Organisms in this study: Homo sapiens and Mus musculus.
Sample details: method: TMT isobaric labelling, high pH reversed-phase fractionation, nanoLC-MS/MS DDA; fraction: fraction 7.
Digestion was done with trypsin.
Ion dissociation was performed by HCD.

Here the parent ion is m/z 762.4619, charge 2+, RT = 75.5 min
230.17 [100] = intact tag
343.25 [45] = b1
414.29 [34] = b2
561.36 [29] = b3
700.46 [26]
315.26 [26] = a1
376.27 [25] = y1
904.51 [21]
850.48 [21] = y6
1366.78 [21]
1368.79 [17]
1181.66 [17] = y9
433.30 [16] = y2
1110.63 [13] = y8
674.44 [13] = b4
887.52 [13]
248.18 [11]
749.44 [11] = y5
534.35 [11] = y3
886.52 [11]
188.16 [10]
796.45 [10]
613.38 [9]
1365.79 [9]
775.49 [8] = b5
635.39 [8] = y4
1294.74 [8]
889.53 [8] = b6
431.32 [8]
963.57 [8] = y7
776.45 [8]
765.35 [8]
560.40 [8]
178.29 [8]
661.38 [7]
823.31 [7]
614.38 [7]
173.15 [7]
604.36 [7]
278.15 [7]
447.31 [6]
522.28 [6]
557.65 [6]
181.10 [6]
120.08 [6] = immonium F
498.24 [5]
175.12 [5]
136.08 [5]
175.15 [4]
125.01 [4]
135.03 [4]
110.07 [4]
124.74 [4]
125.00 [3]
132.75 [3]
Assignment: (tmt)-LAFLTNTTGK(tmt)
Estimated confidence: confident
Mods: a TMT 6/10/11-plex tag on the N-terminus and a TMT 6/10/11-plex tag on K10
Formula: C64[13C]8H120N14[15N]2O19
Calculated mass: 1522.9125 Da
Matched intensity: 56%
Protein: 1-phosphatidylinositol 4,5-bisphosphate phosphodiesterase (Plcb4, Q91UZ1)
Protein positions: 154-163
Neutral mass: 1522.909 Da